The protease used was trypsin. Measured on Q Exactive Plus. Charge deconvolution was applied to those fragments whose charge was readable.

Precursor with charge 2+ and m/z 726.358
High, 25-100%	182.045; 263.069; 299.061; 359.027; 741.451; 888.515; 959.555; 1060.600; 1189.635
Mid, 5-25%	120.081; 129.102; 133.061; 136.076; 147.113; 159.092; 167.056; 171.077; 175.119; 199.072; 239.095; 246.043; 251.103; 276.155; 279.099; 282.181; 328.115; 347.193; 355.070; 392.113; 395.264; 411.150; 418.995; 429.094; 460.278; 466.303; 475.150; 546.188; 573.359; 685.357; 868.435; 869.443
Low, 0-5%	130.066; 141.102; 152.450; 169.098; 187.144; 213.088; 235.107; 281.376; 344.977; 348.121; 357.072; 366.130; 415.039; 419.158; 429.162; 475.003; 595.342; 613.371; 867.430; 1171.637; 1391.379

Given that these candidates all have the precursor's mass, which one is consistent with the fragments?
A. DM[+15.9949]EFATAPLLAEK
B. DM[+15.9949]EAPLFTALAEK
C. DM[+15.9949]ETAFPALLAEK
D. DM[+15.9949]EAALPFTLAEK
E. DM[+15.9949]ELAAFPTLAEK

Chosen: C (DM[+15.9949]ETAFPALLAEK). Match counts for b and y ions: 10 for A, 8 for B, 12 for C, 8 for D and 8 for E.

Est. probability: 0.99
Identified fragments: 120.081 immonium F | 129.102 y1-H2O | 141.102 int. PA-CO | 147.113 y1 | 169.098 int. PA | 199.072 b2-CH4SO | 263.069 b2 | 276.155 y2 | 282.181 int. PAL | 328.115 b3-CH4SO | 347.193 y3 | 392.113 b3 | 395.264 int. PALL | 429.162 b4-CH4SO | 460.278 y4 | 466.303 int. PALLA | 475.150 b4-H2O | 546.188 b5-H2O | 573.359 y5 | 595.342 int. PALLAE | 741.451 y7 | 888.515 y8 | 959.555 y9 | 1060.600 y10 | 1171.637 y11-H2O | 1189.635 y11